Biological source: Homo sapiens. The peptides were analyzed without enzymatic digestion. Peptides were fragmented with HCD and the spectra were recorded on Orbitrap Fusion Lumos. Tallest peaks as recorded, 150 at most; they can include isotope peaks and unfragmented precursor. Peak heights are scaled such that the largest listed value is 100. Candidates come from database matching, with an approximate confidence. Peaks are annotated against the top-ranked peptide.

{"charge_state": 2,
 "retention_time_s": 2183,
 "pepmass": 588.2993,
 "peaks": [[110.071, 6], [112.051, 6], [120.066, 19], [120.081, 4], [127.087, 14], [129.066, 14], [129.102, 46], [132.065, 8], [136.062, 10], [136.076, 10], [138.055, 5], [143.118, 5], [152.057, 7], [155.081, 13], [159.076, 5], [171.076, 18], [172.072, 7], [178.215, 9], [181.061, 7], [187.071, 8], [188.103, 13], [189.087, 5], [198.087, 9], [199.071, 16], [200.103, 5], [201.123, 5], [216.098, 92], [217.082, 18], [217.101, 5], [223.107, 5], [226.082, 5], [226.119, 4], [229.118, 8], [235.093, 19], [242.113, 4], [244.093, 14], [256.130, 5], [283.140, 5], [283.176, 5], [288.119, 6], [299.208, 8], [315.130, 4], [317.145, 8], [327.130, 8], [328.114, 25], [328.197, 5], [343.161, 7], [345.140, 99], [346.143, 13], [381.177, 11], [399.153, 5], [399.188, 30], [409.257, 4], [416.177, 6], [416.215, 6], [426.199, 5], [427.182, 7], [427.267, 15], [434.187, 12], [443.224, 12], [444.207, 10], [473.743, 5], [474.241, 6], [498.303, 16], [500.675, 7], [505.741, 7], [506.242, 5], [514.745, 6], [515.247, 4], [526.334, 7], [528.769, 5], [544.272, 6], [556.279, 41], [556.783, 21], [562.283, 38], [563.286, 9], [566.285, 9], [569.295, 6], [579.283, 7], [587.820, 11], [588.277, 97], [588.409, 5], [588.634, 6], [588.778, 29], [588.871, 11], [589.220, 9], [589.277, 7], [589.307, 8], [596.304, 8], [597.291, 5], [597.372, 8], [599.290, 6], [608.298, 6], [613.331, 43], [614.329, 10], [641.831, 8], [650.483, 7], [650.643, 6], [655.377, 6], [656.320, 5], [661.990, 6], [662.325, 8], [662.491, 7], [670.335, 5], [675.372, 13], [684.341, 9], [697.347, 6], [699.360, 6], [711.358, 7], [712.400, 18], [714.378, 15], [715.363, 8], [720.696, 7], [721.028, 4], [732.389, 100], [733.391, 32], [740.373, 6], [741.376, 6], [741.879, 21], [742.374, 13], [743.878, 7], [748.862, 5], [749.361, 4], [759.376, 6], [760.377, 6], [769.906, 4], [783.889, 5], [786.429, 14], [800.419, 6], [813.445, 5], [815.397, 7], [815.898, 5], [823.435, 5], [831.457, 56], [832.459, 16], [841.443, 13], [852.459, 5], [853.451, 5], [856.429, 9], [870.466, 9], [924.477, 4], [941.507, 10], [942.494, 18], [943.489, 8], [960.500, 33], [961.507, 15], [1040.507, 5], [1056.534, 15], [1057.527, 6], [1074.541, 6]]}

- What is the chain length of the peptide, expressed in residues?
  Its length is 11 residues.

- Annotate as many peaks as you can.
  120.07	y1
235.09	y2
434.19	y4
562.28	y5
675.37	y6
732.39	y7
831.46	y8
960.50	y9
1074.54	y10
216.10	b2
345.14	b3
444.21	b4
870.47	b8
941.51	b9
1056.53	b10
528.77	b10++
217.08	y2-H2O
288.12	y3-H2O
416.18	y4-H2O
544.27	y5-H2O
714.38	y7-H2O
715.36	y7-NH3
813.45	y8-H2O
942.49	y9-H2O
198.09	b2-H2O
199.07	b2-NH3
327.13	b3-H2O
328.11	b3-NH3
426.20	b4-H2O
427.18	b4-NH3
596.30	b6-H2O
597.29	b6-NH3
852.46	b8-H2O
924.48	b9-NH3
188.10	a2
317.15	a3
416.22	a4
159.08	internal AD-CO
187.07	internal AD
200.10	internal QA
201.12	internal EV-CO
226.08	internal NE-H2O
229.12	internal EV
244.09	internal NE
299.21	internal GLK
315.13	internal QAD
328.20	internal KQA
343.16	internal NEV
427.27	internal GLKQ
443.22	internal KQAD
217.10	b2 isotope
346.14	b3 isotope
563.29	y5 isotope
733.39	y7 isotope
832.46	y8 isotope
943.49	y9-H2O isotope
961.51	y9 isotope

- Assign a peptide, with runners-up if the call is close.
  1. TNEVGLKQADT | high, 99%

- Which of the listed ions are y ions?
  y1, y2, y4, y5, y6, y7, y8, y9 and y10.